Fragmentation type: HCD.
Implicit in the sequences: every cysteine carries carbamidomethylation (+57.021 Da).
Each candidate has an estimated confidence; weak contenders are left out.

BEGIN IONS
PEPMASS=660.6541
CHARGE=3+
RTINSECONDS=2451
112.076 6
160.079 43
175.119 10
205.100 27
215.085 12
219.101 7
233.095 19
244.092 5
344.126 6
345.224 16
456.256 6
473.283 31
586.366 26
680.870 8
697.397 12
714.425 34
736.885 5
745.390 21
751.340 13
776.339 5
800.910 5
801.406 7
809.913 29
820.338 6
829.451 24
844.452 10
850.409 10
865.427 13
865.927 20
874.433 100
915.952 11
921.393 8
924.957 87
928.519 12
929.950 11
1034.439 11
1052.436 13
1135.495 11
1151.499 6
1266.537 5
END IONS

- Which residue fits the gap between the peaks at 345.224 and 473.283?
  Between the peaks lies a gap of 128.059, matching glutamine (Q), for which the residue mass is 128.059.

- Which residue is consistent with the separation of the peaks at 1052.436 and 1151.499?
  Gap: 99.063 | Match: valine (V) | Residue mass: 99.068

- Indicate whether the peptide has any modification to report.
  None to report.

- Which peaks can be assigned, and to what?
  175.119 -> y1, 345.224 -> y3, 473.283 -> y4, 586.366 -> y5, 714.425 -> y6, 829.451 -> y7, 928.519 -> y8, 680.870 -> y11++, 745.390 -> y12++, 809.913 -> y13++, 874.433 -> y14++, 924.957 -> y15++, 233.095 -> b2, 1052.436 -> b8, 1151.499 -> b9, 1266.537 -> b10, 456.256 -> y4-NH3, 697.397 -> y6-NH3, 736.885 -> y12-NH3++, 800.910 -> y13-H2O++, 801.406 -> y13-NH3++, 865.427 -> y14-H2O++, 865.927 -> y14-NH3++, 915.952 -> y15-H2O++, 215.085 -> b2-H2O, 344.126 -> b3-H2O, 205.100 -> a2, 244.092 -> int. DQ

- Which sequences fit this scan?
  MTEEERFEVDQLQGLR - 99%

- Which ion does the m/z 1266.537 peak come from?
  It is b10 at m/z 1266.537: the first 10 residues (MTEEERFEVD), charge 1+.

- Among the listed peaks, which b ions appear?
  b2, b8, b9 and b10.

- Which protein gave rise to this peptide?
  Protein ITPRID2 (ITPRID2, P28290), residues 993 to 1008.

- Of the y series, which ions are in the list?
  y1, y3, y4, y5, y6, y7, y8, y11, y12, y13, y14 and y15.